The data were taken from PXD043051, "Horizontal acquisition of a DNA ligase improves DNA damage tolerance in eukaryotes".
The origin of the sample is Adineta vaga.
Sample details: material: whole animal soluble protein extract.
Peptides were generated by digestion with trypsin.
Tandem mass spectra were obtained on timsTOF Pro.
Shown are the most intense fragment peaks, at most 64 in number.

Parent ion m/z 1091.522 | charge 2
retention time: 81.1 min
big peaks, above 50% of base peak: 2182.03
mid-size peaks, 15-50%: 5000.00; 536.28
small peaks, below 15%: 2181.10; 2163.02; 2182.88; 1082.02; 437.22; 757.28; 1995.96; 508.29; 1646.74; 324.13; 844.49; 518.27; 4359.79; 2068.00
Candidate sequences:
- EGHLVPC(+57.02)DWEDALSVVAER [0.90]
Modified residues: carbamidomethylation on C7 | Theoretical neutral mass: 2181.0161 Da | Order taken from the database: E1-G2, P6-D11, A12-R19
Ions assigned: 2182.03 (prec+), 536.28 (b5+), 437.22 (b4+), 1995.96 (y17+), 508.29 (a5+), 1646.74 (y14+), 324.13 (b3+), 844.49 (y8+), 518.27 (b5-H2O+)